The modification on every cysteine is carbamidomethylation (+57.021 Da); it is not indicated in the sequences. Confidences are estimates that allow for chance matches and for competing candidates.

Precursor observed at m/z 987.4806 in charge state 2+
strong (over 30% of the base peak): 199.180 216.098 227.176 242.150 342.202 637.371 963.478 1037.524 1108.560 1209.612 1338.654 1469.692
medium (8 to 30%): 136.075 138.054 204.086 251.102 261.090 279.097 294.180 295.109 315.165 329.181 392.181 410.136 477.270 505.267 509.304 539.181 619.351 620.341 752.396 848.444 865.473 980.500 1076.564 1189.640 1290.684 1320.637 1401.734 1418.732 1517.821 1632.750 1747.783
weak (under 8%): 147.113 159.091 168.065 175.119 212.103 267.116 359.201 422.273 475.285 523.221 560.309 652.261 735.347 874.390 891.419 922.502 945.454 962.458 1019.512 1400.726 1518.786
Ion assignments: 136.075 -> imm. Y | 147.113 -> y1+ | 199.180 -> a2+ | 216.098 -> internal QS | 227.176 -> b2+ | 251.102 -> internal DY-CO | 261.090 -> internal ME | 267.116 -> internal YM-CO | 279.097 -> internal DY | 294.180 -> y2+ | 295.109 -> internal YM | 342.202 -> b3+ | 392.181 -> internal IDY | 410.136 -> internal DYM | 422.273 -> y3+ | 477.270 -> a4+ | 505.267 -> b4+ | 509.304 -> y4+ | 523.221 -> internal IDYM | 539.181 -> internal DYME | 619.351 -> y5-H2O+ | 620.341 -> y5-NH3+ | 637.371 -> y5+ | 735.347 -> y13++ | 752.396 -> y6+ | 848.444 -> y7-NH3+ | 865.473 -> y7+ | 874.390 -> y15++ | 963.478 -> y8-NH3+ | 980.500 -> y8+ | 1019.512 -> y9-H2O+ | 1037.524 -> y9+ | 1108.560 -> y10+ | 1209.612 -> y11+ | 1320.637 -> y12-H2O+ | 1338.654 -> y12+ | 1469.692 -> y13+ | 1632.750 -> y14+ | 1747.783 -> y15+
Peptide call: LIDYMETAGDIDQSKFK, almost certain, 99%
Modified residues: none
Molecular formula: C87H136N20O30S
Calculated monoisotopic mass: 1972.9452 Da
Precursor mass error: +0.7 ppm
Share of listed intensity explained: 78%
Protein: Transcobalamin-like C-terminal domain-containing protein (DPMN_089122, A0A9D4KVD0)
Protein positions: 61-77
Protein's organism: Dreissena polymorpha
Neutral mass: 1972.947 Da
Order not shown by the fragments: none

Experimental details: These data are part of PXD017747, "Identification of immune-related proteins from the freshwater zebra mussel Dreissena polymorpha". Derived from Dreissena polymorpha. Hemolymph centrifuged into hemocytes (Tri-reagent extraction) and plasma (acetone precipitation); short SDS-PAGE migration, single band, trypsin digestion; nanoLC C18 90 min gradient, Q Exactive HF data-dependent Top20, spectral counting. Enzyme: trypsin. MS used: Q Exactive HF.